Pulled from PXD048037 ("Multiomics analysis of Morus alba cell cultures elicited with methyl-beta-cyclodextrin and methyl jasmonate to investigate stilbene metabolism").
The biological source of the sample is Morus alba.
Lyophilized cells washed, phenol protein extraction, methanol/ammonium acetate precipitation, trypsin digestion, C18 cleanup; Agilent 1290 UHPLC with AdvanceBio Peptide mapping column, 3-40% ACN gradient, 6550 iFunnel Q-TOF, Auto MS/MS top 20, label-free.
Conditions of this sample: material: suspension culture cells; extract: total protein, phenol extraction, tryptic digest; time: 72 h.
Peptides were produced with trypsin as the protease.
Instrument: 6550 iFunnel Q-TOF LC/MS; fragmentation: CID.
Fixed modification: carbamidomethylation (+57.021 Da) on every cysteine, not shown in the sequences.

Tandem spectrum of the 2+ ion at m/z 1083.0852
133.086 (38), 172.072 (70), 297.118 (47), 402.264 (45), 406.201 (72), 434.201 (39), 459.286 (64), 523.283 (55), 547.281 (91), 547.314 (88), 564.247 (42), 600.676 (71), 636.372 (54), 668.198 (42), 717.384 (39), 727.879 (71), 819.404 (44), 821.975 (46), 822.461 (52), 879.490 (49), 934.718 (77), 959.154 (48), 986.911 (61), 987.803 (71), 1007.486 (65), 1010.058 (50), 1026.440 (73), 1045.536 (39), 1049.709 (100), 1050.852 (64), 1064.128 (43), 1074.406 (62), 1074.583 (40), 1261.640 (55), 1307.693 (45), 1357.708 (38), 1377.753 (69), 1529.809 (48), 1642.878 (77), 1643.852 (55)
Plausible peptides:
1. (-17.03)-QANILITAASGGVGHYAVQLAK: 90%
Mods: cyclisation to pyroglutamate on the N-terminus
Chemical formula: C97H157N27O29
Calculated mass: 2164.1641 Da
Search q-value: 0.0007
Source protein: Putative quinone-oxidoreductase-like protein (L484_015814, W9RLQ1)
Position in protein: 162-183
Precursor neutral mass: 2164.156 Da
Order taken from the database: Q1-N3, T7-A8, S10-V18, Q19-K22
Peak identities: 1642.88 y(17), 459.29 y(4), 523.28 b(5), 636.37 b(6), 879.49 b(9), 1529.81 y(16), 297.12 b(3), 1074.58 prec-NH3²⁺, 1357.71 y(14)